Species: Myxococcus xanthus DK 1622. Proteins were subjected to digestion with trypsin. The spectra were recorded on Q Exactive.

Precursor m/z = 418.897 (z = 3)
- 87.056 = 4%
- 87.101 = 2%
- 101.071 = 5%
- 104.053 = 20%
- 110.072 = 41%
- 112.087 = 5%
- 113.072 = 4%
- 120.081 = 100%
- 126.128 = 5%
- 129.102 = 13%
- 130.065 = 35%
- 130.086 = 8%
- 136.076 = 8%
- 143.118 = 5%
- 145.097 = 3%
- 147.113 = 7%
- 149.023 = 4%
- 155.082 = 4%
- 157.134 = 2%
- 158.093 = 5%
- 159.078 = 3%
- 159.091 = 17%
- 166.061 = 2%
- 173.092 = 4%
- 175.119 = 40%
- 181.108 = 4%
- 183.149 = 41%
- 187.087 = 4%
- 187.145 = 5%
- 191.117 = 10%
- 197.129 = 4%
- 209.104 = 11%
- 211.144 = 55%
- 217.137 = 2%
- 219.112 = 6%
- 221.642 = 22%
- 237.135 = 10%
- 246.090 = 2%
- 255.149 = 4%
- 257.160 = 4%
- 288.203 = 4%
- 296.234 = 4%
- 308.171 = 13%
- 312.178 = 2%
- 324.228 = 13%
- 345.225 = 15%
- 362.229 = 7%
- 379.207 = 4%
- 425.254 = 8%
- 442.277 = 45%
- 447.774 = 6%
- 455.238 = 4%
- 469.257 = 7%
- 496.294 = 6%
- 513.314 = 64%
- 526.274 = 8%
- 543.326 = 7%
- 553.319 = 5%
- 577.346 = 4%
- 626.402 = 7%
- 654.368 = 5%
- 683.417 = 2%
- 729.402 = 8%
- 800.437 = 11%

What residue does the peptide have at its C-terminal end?
R, that is, arginine.

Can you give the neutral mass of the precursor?
1253.669 Da; that is (m/z − 1.00728) times 3.

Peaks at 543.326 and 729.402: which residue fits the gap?
The observed gap, 186.076, agrees with the residue mass of tryptophan (W), 186.079.

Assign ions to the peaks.
175.12: y1
288.20: y2
345.23: y3
442.28: y4
221.64: y4²⁺
543.33: y5
729.40: y6
800.44: y7
469.26: y8²⁺
219.11: b2
455.24: b4
526.27: b5
158.09: y1-NH3
425.25: y4-NH3
191.12: a2
155.08: int. PG
181.11: int. HA-CO
209.10: int. HA
237.14: int. VH
308.17: int. AVH
379.21: int. AVHA
110.07: imm. H
112.09: imm. R-NH3
120.08: imm. F
159.09: imm. W

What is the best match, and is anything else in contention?
FAVHAWTPGLR (99%)

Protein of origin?
Uncharacterized protein (MXAN_0134, Q1DG06), residues 61 to 71.

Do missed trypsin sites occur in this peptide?
Missed sites: 0.

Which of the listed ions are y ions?
y1, y2, y3, y4, y5, y6, y7 and y8.